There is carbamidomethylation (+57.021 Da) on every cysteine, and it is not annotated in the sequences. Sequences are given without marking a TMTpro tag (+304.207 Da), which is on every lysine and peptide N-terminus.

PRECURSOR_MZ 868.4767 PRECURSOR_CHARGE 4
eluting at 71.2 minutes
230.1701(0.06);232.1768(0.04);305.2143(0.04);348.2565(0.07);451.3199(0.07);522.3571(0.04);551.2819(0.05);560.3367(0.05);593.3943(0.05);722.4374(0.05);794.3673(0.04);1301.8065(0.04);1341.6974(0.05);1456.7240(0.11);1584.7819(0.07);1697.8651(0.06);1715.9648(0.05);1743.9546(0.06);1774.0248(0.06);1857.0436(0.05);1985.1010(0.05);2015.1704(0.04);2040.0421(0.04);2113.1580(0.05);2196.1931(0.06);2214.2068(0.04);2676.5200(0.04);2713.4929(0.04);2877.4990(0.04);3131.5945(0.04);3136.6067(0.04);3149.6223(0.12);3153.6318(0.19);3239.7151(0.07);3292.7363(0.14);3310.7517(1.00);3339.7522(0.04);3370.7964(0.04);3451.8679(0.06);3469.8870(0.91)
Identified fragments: y1 +K at 451.3199, y2 +A at 522.3571, y3 +A at 593.3943, y4 +E at 722.4374, y6 +FK at 1301.8065, y10 at 1774.0248, y12 +QI at 2015.1704, b2 +MD at 551.2819, b4 +QD at 794.3673, b6 +KD at 1341.6974, b7 +D at 1456.7240, b8 +Q at 1584.7819, b9 +I at 1697.8651, y13-NH3 at 2113.1580, whole tag at 305.2143
Top hit: MDQDKDDQITLEEFKEAAK
Confidence: 0.99
PTMs: only the fixed ones | Calculated mass: 3469.8757 Da | Mass error: +0.6 ppm | Share of listed intensity explained: 20% | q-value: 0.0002 | From protein: Hippocalcin-like protein 4 (Hpcal4, P35332)

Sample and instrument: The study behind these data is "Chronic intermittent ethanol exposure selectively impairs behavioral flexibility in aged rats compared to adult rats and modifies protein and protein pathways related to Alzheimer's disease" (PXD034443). Sample species: Rattus norvegicus. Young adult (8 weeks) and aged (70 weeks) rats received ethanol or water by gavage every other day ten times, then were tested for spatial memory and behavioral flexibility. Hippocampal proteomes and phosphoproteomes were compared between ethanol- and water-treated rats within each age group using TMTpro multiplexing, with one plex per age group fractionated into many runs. Conditions of this sample: material: hippocampus; time: aged (70 weeks old at start); tmt mix: ethanol gavage and water gavage rats; fraction: 22. The protease here was trypsin. Instrument: Q Exactive HF.